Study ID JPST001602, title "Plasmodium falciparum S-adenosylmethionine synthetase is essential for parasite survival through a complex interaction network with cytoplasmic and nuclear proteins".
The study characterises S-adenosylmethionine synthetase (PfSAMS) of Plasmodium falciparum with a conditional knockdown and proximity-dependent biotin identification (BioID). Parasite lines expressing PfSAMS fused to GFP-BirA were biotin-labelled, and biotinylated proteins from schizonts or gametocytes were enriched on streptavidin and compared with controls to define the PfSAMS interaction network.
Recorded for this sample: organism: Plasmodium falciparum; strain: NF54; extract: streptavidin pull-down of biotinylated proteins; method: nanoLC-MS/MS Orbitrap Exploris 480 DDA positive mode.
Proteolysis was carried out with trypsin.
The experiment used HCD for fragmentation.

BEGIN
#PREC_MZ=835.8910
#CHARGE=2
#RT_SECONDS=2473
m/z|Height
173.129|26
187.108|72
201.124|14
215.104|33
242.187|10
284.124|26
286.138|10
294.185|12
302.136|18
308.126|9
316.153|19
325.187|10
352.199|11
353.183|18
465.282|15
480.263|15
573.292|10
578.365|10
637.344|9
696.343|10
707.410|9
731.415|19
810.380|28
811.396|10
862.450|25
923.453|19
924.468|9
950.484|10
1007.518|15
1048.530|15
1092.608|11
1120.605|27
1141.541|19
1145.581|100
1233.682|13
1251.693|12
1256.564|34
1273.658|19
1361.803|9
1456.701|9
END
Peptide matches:
1) DVSLDSMINSEWFK (near certain)
Mods: none
Calculated mass: 1669.7658 Da
Precursor mass error: +1.0 ppm
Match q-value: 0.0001
Measured neutral mass: 1669.767 Da
Order taken from the database: D1-V2, S6-M7, S10-E11, F13-K14
Explained peaks: 294.185 -> y2, 480.263 -> y3, 696.343 -> y5, 810.380 -> y6, 923.453 -> y7, 1141.541 -> y9, 1256.564 -> y10, 1456.701 -> y12, 215.104 -> b2, 302.136 -> b3, 284.124 -> b3-18, 187.108 -> a2, 316.153 -> int. SLD